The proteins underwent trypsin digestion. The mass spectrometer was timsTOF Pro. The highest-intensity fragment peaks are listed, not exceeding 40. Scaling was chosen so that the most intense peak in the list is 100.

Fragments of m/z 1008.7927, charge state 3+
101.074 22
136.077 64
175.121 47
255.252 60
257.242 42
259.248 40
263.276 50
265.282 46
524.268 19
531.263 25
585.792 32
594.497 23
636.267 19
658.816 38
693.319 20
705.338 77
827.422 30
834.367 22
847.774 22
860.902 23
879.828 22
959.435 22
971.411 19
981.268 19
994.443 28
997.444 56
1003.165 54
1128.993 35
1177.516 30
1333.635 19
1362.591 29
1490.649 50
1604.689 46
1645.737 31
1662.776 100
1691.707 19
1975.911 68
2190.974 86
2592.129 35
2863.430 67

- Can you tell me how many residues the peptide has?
  The peptide is 26 residues long.

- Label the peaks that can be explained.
  175.121: y1 +R, 531.263: y6, 705.338: y8 +SS, 834.367: y9 +E, 1177.516: y12 +QNT, 1362.591: y14 +GQ, 1490.649: y15 +Q, 1604.689: y16 +N, 1691.707: y17 +S, 971.411: y19²⁺ +SY, 2592.129: y25, 827.422: b5, 1333.635: b9, 1662.776: b12 +SNQ, 1975.911: b15 +GQQ, 2190.974: b17 +NT, 1645.737: b12-NH3, 136.077: Y immonium

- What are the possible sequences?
  [TMTpro]-QSSYGQQSYSNQGQQNTESSGGQGGR, probability 0.99

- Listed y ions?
  y1, y6, y8, y9, y12, y14, y15, y16, y17, y19 and y25.

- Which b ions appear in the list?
  b5, b9, b12, b15 and b17.

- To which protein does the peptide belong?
  TATA-binding protein-associated factor 2N-like protein (H671_7g18643, A0A061I2P9), residues 96 to 121; number of other genes with the same peptide: 2.

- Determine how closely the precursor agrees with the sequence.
  We calculate m/z 1008.7915, so the error is +1.2 ppm.